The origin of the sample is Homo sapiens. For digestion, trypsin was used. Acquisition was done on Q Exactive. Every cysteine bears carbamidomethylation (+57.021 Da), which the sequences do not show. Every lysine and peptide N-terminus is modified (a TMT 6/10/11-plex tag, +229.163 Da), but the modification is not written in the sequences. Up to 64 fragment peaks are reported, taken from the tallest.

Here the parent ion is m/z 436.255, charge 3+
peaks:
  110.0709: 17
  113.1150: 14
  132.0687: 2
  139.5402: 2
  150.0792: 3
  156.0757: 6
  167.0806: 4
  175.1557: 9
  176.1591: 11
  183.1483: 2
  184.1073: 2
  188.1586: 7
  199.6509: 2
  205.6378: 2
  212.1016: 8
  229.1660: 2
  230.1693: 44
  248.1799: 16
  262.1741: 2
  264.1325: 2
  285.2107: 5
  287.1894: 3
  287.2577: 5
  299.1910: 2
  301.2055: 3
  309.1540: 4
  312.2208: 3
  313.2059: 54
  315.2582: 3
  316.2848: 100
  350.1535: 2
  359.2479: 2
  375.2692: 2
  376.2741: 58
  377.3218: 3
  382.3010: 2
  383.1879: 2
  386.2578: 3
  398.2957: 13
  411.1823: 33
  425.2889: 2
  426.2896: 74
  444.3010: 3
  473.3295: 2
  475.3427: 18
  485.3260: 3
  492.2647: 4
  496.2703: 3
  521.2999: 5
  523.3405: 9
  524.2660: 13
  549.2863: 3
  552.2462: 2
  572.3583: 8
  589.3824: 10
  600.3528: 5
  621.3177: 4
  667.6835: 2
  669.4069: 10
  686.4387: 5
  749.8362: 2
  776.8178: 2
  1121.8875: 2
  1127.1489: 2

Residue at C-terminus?
That is lysine (K).

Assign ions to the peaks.
intact tag = 230.1693, internal PPN = 309.1540, y1-NH3 = 359.2479, y1 = 376.2741, a1 = 383.1879, b1 = 411.1823, b2-H3PO4 = 426.2896, y2 = 475.3427, a2 = 496.2703, b3-H3PO4 = 523.3405, b2 = 524.2660, y3-NH3 = 572.3583, y3 = 589.3824, b3 = 621.3177, y4-NH3 = 669.4069, y4 = 686.4387

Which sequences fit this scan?
T[Phospho]LPPNVK
Probability: 99%

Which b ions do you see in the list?
b1, b2 and b3.

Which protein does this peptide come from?
Uncharacterized protein KIAA1671 (KIAA1671, Q9BY89), residues 951 to 957.

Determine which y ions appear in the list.
y1, y2, y3 and y4.

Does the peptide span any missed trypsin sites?
No missed sites.